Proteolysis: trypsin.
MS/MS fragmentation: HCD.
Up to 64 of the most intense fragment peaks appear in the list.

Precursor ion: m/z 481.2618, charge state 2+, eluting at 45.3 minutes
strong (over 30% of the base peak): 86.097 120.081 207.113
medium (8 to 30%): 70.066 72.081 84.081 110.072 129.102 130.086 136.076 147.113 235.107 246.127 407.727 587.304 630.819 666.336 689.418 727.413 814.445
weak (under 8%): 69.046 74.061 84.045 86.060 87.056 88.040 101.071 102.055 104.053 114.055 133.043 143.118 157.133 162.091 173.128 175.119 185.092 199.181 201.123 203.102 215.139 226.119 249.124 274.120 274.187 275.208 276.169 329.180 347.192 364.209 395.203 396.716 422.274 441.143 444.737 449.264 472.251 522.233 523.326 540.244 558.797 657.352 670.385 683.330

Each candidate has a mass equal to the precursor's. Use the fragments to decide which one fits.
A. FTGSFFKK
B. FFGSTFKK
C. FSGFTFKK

Answer: C
Ion types: b and y; matched: 7 for A, 7 for B and 10 for C.

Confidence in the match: confident, 99%
What each peak is:
immonium T	74.061
immonium K-NH3	84.081
immonium F	120.081
y_1-H2O	129.102
y_1-NH3	130.086
y_1	147.113
a_2	207.113
b_2	235.107
int. FT	249.124
b_3-H2O	274.120
y_2	275.208
int. FK	276.169
y_6++	364.209
y_7++	407.727
y_3	422.274
precursor-H2O++	472.251
b_5-H2O	522.233
y_4	523.326
b_5	540.244
y_6	727.413
y_7	814.445